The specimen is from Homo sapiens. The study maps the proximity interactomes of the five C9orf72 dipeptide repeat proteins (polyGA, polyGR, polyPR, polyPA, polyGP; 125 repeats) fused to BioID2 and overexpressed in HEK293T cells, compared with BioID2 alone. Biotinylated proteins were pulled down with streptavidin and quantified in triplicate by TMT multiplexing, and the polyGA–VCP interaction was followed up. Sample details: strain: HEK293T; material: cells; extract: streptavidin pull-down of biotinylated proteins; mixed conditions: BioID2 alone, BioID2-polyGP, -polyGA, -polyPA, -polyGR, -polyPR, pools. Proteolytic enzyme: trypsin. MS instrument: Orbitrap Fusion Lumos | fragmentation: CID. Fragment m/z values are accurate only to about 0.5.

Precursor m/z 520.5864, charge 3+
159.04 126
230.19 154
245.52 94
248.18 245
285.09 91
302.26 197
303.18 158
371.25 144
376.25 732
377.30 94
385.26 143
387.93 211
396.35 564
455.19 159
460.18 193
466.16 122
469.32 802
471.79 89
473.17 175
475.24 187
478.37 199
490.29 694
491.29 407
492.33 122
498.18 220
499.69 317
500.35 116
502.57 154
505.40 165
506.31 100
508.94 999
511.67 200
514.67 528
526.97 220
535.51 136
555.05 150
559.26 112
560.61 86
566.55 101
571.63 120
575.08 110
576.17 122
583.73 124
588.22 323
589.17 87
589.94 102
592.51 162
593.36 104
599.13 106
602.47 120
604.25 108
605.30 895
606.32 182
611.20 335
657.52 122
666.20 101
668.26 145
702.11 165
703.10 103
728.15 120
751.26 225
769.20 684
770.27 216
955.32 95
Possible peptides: {"HNMDIGTWDNK(tmt)": "99%"}
PTMs: a TMT 6/10/11-plex tag on K11; Bonds covered: 7 of 10; Precursor neutral mass: 1558.737 Da
Fragment matches: 159.04 Imm-W | 376.25 y1 | 377.30 y1 iso1 | 385.26 b7^2 | 396.35 y4^2 | 469.32 b8-18^2 | 475.24 y6^2 | 478.37 b8^2 | 490.29 y2 | 498.18 b4 | 514.67 precursor-18^3 | 583.73 b10-18^2 | 605.30 y3 | 606.32 y3 iso1 | 611.20 b5 | 668.26 b6 | 751.26 b7-18 | 769.20 b7 | 770.27 b7 iso1 | 955.32 b8